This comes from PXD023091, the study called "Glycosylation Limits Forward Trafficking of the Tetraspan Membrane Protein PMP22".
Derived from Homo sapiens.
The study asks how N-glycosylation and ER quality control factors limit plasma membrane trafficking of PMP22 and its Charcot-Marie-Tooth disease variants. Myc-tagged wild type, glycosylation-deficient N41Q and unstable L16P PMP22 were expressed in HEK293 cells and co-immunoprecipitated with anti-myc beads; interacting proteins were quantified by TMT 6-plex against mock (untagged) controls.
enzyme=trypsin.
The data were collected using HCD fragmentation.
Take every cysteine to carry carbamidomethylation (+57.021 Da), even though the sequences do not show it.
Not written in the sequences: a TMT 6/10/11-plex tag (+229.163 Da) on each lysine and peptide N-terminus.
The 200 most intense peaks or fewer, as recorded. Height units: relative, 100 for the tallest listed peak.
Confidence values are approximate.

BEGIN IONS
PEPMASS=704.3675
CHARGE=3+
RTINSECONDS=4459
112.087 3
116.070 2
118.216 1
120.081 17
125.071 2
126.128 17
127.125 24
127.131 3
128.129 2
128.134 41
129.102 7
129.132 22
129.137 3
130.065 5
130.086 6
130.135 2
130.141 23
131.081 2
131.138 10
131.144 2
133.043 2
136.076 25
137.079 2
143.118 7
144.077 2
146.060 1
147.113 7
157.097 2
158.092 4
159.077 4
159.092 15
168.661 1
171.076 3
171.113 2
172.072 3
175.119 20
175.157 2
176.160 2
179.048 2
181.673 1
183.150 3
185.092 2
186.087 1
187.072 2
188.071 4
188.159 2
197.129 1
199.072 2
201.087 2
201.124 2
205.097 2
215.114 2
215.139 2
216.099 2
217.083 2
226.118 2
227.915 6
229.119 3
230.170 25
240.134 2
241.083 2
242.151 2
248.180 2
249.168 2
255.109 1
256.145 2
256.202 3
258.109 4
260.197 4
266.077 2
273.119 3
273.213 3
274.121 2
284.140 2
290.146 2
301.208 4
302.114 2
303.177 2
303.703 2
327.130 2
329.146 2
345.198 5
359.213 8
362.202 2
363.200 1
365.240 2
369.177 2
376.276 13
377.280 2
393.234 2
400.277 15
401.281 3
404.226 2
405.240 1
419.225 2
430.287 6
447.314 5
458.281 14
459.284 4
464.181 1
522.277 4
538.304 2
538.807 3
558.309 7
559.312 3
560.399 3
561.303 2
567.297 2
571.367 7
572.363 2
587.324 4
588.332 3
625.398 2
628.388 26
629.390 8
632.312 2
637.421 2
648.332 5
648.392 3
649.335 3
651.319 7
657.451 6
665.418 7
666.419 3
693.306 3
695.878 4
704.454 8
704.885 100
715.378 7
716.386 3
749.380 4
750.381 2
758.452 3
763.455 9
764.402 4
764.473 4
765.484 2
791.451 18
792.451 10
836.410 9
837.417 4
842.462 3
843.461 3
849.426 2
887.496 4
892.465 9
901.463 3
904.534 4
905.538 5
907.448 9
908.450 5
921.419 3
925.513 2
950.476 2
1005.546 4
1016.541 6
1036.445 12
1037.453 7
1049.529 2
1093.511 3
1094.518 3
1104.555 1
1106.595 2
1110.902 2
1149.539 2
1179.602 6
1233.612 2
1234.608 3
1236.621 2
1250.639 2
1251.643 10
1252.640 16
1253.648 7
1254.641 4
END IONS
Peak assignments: y(1) +R 175.119 | y(2) +D 290.146 | y(5) +ASI 561.303 | y(6) +S 648.332 | y(7) +T 749.380 | y(8) +S 836.410 | y(9) +A 907.448 | y(11) +GE 1093.511 | b(1) +D 345.198 | b(2) +L 458.281 | b(3) +L 571.367 | b(4) +G 628.388 | b(5) +Y 791.451 | b(6) +L 904.534 | y(1)-NH3 158.092 | y(2)-NH3 273.119 | a(2) 430.287 | a(5) 763.455 | internal-GEA 258.109 | immonium R-NH3 112.087 | immonium Y 136.076 | intact tag 230.170 | reporter ion 126.128 | reporter ion 127.125 | reporter ion 127.131 | reporter ion 128.129 | reporter ion 128.134 | reporter ion 129.132 | reporter ion 129.137 | reporter ion 130.135 | reporter ion 130.141 | reporter ion 131.138 | reporter ion 131.144 | immonium Y iso1 137.079 | b(2) iso1 459.284 | b(4) iso1 629.390 | y(6) iso1 649.335 | y(7) iso1 750.381 | b(5) iso1 792.451 | y(8) iso1 837.417 | y(9) iso1 908.450 | y(11) iso1 1094.518
Proposed sequence: DLLGYLNGEASTSASIDR
Confidence in the match: 99%
Other contenders: none
Formula: C87[13C]4H148N23[15N]O33
Error: +2.9 ppm
Intensity explained: 41%
Backbone bonds with an ion: 14 of 17
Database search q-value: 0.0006
Observed mass: 2110.081 Da